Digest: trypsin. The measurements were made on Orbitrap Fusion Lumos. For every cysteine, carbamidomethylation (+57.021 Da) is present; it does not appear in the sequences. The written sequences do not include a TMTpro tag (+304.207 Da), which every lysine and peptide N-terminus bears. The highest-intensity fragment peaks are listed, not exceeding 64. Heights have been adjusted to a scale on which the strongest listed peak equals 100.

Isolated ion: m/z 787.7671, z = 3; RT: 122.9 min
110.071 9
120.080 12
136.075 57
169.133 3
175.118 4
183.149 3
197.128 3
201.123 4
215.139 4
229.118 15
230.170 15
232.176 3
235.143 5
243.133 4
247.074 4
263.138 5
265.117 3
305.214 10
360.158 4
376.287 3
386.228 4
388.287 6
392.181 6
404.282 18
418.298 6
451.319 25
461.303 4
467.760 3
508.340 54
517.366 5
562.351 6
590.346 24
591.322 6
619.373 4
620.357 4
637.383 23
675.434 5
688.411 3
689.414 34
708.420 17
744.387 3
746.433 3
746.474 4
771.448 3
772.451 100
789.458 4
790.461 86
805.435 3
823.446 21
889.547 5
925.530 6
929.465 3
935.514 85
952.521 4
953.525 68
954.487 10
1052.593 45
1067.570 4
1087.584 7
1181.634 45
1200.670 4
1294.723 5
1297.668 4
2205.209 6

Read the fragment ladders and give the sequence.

The precursor ion at m/z 787.7671 carries charge 3+, so its neutral mass is 2360.279 Da.

Starting from water plus a proton (19.018), the y series reads from the C-terminus:
y1 451.319: +432.301 = K(+304.21)
y2 508.340: +57.021 = G
y3 637.383: +129.043 = E
y4 708.420: +71.037 = A
y5 823.446: +115.026 = D
y6 954.487: +131.041 = M
y7 1067.570: +113.083 = L/I
Subtract the last y ion from the whole peptide (MH+): 1293.72 = an unread stretch

For the b series, read from the N-terminus and start from a proton (1.007):
b1 404.282: +403.275 = V with the terminal +304.21
b2 461.303: +57.021 = G
b3 590.346: +129.043 = E
b4 689.414: +99.068 = V
b5 790.461: +101.047 = T
b6 953.525: +163.064 = Y
b7 1052.593: +99.068 = V
b8 1181.634: +129.041 = E
b9 1294.723: +113.089 = L/I

VGEVTYVELLMDAEGK matches; calculated mass 2360.279 Da. The ladders do not distinguish L from I.

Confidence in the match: 0.99
Fragment matches: 136.075 Imm-Y, 201.123 internal VT, 215.139 internal EL-CO, 229.118 internal EV, 235.143 internal YV-CO, 243.133 internal EL, 247.074 internal MD, 263.138 internal YV, 265.117 internal TY, 305.214 intact tag, 360.158 internal LMD, 376.287 a1, 392.181 internal YVE, 404.282 b1, 451.319 y1, 461.303 b2, 508.340 y2, 562.351 a3, 590.346 b3, 591.322 y13+++, 619.373 y3-H2O, 620.357 y3-NH3, 637.383 y3, 689.414 b4, 708.420 y4, 772.451 b5-H2O, 790.461 b5, 805.435 y5-H2O, 823.446 y5, 925.530 a6, 935.514 b6-H2O, 953.525 b6, 954.487 y6, 1052.593 b7, 1067.570 y7, 1181.634 b8, 1294.723 b9